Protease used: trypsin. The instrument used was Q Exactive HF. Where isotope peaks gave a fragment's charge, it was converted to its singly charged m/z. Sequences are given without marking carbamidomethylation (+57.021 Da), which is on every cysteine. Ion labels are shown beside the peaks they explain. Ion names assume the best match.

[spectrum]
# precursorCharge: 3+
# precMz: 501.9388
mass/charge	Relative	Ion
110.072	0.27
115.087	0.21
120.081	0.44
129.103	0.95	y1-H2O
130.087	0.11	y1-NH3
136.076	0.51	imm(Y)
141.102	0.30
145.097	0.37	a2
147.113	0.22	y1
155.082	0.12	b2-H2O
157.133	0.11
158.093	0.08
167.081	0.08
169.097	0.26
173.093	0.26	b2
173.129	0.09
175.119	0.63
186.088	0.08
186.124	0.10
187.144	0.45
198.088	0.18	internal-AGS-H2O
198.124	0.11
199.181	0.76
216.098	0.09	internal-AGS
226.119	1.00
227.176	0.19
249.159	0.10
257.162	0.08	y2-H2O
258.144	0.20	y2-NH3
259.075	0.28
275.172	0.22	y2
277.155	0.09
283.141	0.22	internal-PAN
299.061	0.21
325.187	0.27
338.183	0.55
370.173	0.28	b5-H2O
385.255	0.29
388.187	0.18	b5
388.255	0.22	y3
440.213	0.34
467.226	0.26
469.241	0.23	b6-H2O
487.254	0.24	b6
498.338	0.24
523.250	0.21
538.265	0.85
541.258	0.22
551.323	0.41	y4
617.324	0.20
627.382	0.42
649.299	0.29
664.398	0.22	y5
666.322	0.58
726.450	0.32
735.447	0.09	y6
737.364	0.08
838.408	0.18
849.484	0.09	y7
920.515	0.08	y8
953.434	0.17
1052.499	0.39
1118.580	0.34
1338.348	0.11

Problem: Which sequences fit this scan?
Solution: TAGSAVPANALYLQK (prob. 90%)

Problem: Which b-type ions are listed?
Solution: b2, b5 and b6.

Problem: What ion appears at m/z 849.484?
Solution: For m/z 849.484, the assignment is y7: the last 7 residues (NALYLQK), charge 1+.